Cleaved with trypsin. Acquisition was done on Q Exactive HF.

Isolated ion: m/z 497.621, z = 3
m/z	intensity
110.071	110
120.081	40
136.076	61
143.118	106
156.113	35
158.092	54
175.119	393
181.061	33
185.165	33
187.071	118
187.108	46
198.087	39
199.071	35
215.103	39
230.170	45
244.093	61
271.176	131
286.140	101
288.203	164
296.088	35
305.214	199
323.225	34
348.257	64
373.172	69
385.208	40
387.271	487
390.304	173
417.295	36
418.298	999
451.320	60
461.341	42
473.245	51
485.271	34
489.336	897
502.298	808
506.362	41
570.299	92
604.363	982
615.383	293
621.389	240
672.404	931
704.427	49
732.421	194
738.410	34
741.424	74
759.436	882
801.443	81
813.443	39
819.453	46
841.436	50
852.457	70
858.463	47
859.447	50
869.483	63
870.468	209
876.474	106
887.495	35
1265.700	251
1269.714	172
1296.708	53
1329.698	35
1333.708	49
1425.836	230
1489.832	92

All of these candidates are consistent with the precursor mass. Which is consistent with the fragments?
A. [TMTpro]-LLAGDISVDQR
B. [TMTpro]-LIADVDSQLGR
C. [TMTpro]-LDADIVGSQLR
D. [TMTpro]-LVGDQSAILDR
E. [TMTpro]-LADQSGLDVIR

E. How many b and y ions match? 2 for A, 2 for B, 5 for C, 2 for D and 14 for E.

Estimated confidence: near certain, 99%
Identified fragments: 158.092: y1-17, 175.119: y1, 187.071: int. AD, 187.108: int. DV-28, 215.103: int. DV, 244.093: int. DQ, 271.176: y2-17, 286.140: int. GLD, 288.203: y2, 305.214: cleaved tag, 373.172: int. SGLD, 385.208: int. GLDV, 387.271: y3, 390.304: a1, 418.298: b1, 461.341: a2, 485.271: y4-17, 489.336: b2, 502.298: y4, 604.363: b3, 615.383: y5, 672.404: y6, 704.427: a4, 732.421: b4, 741.424: y7-18, 759.436: y7, 801.443: b5-18, 819.453: b5, 858.463: b6-18, 859.447: b6-17, 869.483: y8-18, 870.468: y8-17, 876.474: b6, 887.495: y8